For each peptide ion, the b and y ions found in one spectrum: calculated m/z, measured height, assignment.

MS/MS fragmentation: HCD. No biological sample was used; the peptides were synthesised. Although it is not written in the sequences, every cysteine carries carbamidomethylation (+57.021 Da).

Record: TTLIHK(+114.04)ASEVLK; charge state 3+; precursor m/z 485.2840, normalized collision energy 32
513.291: 100 <y(8)(2+)>
626.375: 98 <y(10)(2+)>
569.833: 60 <y(9)(2+)>
676.898: 51 <y(11)(2+)>
147.113: 33 <y(1)>
888.515: 32 <y(7)>
203.103: 30 <b(2)>
646.377: 30 <y(6)>
260.197: 25 <y(2)>
1025.574: 23 <y(8)>
575.340: 17 <y(5)>
359.265: 9 <y(3)>
444.761: 4 <y(7)(2+)>
1138.658: 4 <y(9)>
488.308: 3 <y(4)>

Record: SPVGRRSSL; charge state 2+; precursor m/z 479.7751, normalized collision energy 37
185.092: 100 <b(2)>
414.228: 69 <b(8)(2+)>
327.196: 31 <b(6)(2+)>
462.267: 31 <y(4)>
436.259: 23 <y(8)(2+)>
284.160: 15 <b(3)>
370.712: 15 <b(7)(2+)>
132.102: 8 <y(1)>
675.390: 8 <y(6)>
740.416: 8 <b(7)>
774.458: 8 <y(7)>

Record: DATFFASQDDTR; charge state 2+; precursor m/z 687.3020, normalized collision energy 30
792.348: 100 <y(7)>
939.417: 100 <y(8)>
721.311: 65 <y(6)>
288.119: 41 <b(3)>
276.167: 40 <y(2)>
1086.485: 27 <y(9)>
187.071: 19 <b(2)>
634.279: 15 <y(5)>
506.221: 11 <y(4)>
175.119: 9 <y(1)>
391.194: 8 <y(3)>
435.187: 8 <b(4)>
1187.533: 6 <y(10)>
470.212: 5 <y(8)(2+)>
582.256: 4 <b(5)>
543.746: 2 <y(9)(2+)>
361.159: 1 <y(6)(2+)>
653.293: 1 <b(6)>

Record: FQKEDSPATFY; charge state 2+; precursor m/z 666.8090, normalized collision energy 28
329.150: 100 <y(2)>
182.081: 35 <y(1)>
276.134: 33 <b(2)>
1004.468: 33 <b(9)>
502.738: 28 <b(9)(2+)>
735.331: 16 <b(6)>
903.421: 15 <b(8)>
598.287: 14 <y(5)>
1057.484: 12 <y(9)>
452.214: 10 <b(8)(2+)>
648.299: 9 <b(5)>
430.197: 8 <y(3)>
576.272: 8 <b(10)(2+)>
533.272: 6 <b(4)>
1151.537: 6 <b(10)>
416.695: 5 <b(7)(2+)>
404.229: 4 <b(3)>
685.319: 4 <y(6)>
501.234: 2 <y(4)>
832.384: 2 <b(7)>

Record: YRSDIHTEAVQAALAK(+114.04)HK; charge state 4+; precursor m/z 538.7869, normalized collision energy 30
537.254: 100 <b(9)(2+)>
650.818: 87 <b(11)(2+)>
686.336: 83 <b(12)(2+)>
586.788: 80 <b(10)(2+)>
597.347: 72 <y(4)>
710.431: 56 <y(5)>
522.231: 55 <b(4)>
721.855: 39 <b(13)(2+)>
526.310: 27 <y(3)>
781.468: 26 <y(6)>
284.172: 23 <y(2)>
501.736: 23 <b(8)(2+)>
852.505: 21 <y(7)>
690.883: 20 <y(12)(2+)>
355.719: 18 <y(5)(2+)>
635.315: 17 <b(5)>
386.690: 15 <b(6)(2+)>
544.306: 15 <y(14)(3+)>
299.177: 14 <y(4)(2+)>
147.113: 12 <y(1)>
391.238: 9 <y(6)(2+)>
434.214: 9 <b(11)(3+)>
437.214: 9 <b(7)(2+)>
772.374: 9 <b(6)>
426.756: 7 <y(7)(2+)>
540.320: 7 <y(9)(2+)>
575.838: 7 <y(10)(2+)>
506.611: 6 <y(13)(3+)>
640.359: 6 <y(11)(2+)>
457.893: 5 <b(12)(3+)>
490.785: 4 <y(8)(2+)>
778.397: 4 <b(14)(2+)>
1172.569: 4 <b(10)>
980.564: 3 <y(8)>
263.658: 2 <y(3)(2+)>
669.345: 2 <b(17)(3+)>
759.413: 2 <y(13)(2+)>
1002.464: 2 <b(8)>
1073.501: 2 <b(9)>

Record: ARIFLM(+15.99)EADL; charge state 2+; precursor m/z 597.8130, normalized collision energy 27
948.497: 100 <b(8)>
1063.524: 97 <b(9)>
247.129: 81 <y(2)>
601.382: 76 <b(5)>
877.460: 71 <b(7)>
748.417: 70 <b(6)>
439.234: 62 <b(7)(2+)>
374.712: 37 <b(6)(2+)>
132.102: 36 <y(1)>
488.298: 33 <b(4)>
532.266: 26 <b(9)(2+)>
474.752: 22 <b(8)(2+)>
341.230: 9 <b(3)>
594.244: 9 <y(5)>
228.146: 8 <b(2)>
318.166: 7 <y(3)>
447.209: 5 <y(4)>
707.328: 4 <y(6)>
301.195: 2 <b(5)(2+)>
967.480: 2 <y(8)>